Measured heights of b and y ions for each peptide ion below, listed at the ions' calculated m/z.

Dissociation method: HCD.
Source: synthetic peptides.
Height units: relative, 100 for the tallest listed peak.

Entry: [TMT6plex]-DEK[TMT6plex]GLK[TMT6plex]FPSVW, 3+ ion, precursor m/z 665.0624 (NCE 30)
679.93|100 <b(6)++>,
753.47|100 <b(7)++>,
824.99|75 <y(10)++>,
345.20|62 <b(1)>,
488.25|50 <y(4)>,
845.51|50 <b(9)++>,
205.10|44 <y(1)>,
416.25|44 <b(3)++>,
501.31|44 <b(5)++>,
895.04|44 <b(10)++>,
635.32|37 <y(5)>,
760.47|37 <y(9)++>,
304.17|25 <y(2)>,
474.24|25 <b(2)>,
444.76|19 <b(4)++>,
992.58|19 <y(6)>,
831.50|12 <b(3)>

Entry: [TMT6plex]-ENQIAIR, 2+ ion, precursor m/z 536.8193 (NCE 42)
175.12|100 <y(1)>,
601.31|94 <b(3)>,
714.40|48 <b(4)>,
785.44|34 <b(5)>,
473.26|20 <b(2)>,
359.21|13 <b(1)>,
288.20|7 <y(2)>,
472.32|6 <y(4)>,
898.52|6 <b(6)>

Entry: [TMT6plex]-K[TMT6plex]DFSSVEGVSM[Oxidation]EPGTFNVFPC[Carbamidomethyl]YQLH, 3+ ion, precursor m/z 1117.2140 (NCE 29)
885.95|100 <b(12)++>,
817.37|95 <y(6)>,
704.40|45 <b(9)++>,
964.43|38 <y(7)>,
790.37|36 <y(13)++>,
156.08|27 <y(1)>,
1193.60|26 <b(18)++>,
1267.14|24 <b(19)++>,
654.86|23 <b(8)++>,
747.91|23 <b(10)++>,
821.43|20 <b(11)++>,
626.35|18 <b(7)++>,
1579.74|15 <y(13)>,
1144.07|14 <b(17)++>,
269.16|12 <y(2)>,
1177.55|12 <y(9)>,
1407.79|12 <b(9)>,
1251.70|11 <b(7)>,
351.73|10 <b(2)++>,
1013.51|9 <b(15)++>,
962.99|7 <b(14)++>,
1063.50|7 <y(8)>,
1087.05|7 <b(16)++>,
1122.66|7 <b(6)>,
1324.61|7 <y(10)>,
397.22|6 <y(3)>,
561.83|6 <b(6)++>,
934.48|6 <b(13)++>,
560.28|5 <y(4)>,
702.46|5 <b(2)>,
720.31|4 <y(5)>,
1308.72|4 <b(8)>,
1425.66|4 <y(11)>,
1770.90|4 <b(12)>,
512.30|3 <b(5)++>,
1482.68|3 <y(12)>,
587.43|2 <b(1)>,
1494.82|2 <b(10)>,
468.78|1 <b(4)++>,
849.52|1 <b(3)>,
936.56|1 <b(4)>,
971.93|1 <y(16)++>,
1023.59|1 <b(5)>,
1597.78|1 <b(24)++>

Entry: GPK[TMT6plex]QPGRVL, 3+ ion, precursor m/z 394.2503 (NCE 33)
541.35|100 <y(5)>,
512.34|29 <b(3)>,
155.08|14 <b(2)>,
513.83|14 <y(7)++>,
444.29|13 <y(4)>,
256.67|12 <b(3)++>,
271.18|8 <y(5)++>,
231.17|6 <y(2)>,
669.40|6 <y(6)>,
132.10|3 <y(1)>,
640.40|2 <b(4)>